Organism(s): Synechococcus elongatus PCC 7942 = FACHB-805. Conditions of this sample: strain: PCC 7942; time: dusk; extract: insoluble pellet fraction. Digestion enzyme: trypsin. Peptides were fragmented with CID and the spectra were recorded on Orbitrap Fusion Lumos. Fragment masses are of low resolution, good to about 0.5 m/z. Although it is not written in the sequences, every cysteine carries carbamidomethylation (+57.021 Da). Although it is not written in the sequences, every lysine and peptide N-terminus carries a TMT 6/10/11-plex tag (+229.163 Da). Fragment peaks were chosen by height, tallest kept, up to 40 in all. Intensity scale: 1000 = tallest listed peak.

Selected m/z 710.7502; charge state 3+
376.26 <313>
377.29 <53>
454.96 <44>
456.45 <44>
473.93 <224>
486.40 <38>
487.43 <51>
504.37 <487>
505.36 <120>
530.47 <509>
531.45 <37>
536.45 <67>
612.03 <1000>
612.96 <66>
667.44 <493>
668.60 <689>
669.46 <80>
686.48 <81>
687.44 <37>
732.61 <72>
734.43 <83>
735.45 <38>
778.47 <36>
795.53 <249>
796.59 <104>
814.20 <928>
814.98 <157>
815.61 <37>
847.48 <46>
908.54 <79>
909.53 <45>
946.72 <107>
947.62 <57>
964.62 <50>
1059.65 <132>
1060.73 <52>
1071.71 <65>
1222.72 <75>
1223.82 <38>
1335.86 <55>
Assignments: b9(2+) at 612.03 | b12(2+) at 814.20 | b10(2+) at 668.60 | b8(2+) at 530.47 | y3 at 667.44 | y2 at 504.37 | y1 at 376.26 | y4 at 795.53 | b7(2+) at 473.93 | b8 at 1059.65 | y2 iso1 at 505.36 | b7 at 946.72 | y4 iso1 at 796.59 | y5 at 908.54 | b9 at 1222.72 | b11(2+) at 732.61 | y6(2+) at 536.45 | y6 at 1071.71 | b7 iso1 at 947.62 | b10 at 1335.86 | y1 iso1 at 377.29 | b8 iso1 at 1060.73 | y2-NH3 at 487.43 | b6 at 847.48 | y5 iso1 at 909.53 | y5(2+) at 454.96 | y2-H2O at 486.40 | b9 iso1 at 1223.82 | y4-NH3 at 778.47
Leading candidate: ALASFQVLYLQYQK (confidence 99%)
Elemental formula: C96[13C]8H162N20[15N]2O25
Mass error: -0.1 ppm
Explained intensity: 90%
Bond coverage: 8 of 13
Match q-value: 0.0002
Precursor neutral mass: 2129.229 Da
Residues the ladder does not order: A1-Q6